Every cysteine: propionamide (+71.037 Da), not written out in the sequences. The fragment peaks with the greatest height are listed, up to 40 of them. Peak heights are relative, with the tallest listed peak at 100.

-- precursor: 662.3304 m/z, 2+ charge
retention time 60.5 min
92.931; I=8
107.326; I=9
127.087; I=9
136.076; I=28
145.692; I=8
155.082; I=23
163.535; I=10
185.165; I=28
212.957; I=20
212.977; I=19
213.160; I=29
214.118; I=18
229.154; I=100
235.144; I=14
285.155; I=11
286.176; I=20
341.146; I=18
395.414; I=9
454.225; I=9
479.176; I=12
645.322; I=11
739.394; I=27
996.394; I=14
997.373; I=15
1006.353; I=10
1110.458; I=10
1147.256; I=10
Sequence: VNAGDQPGADLGPL
Conf.: 0.90
Modifications: none
Formula: C56H90N16O21
Theoretical neutral mass: 1322.6466 Da
Precursor error: -0.3 ppm
Taxon: Bos taurus
Specificity: one end was not made by the enzyme
Order taken from the database: V1-N2, G4-Q6, P7-L11, P13-L14
Ions assigned: 214.118 = b2, 229.154 = y2, 285.155 = b3, 286.176 = y3, 341.146 = int. DQP, 454.225 = int. PGADL, 739.394 = y8

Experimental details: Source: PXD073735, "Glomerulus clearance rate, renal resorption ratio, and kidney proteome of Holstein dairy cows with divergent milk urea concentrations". The sample under study is from Bos taurus. Conditions of this sample: strain: German Holstein; material: kidney cortex and medulla; medium: total mixed ration, 15% crude protein. The protein sample was treated with trypsin for digestion. Measured on Q Exactive HF.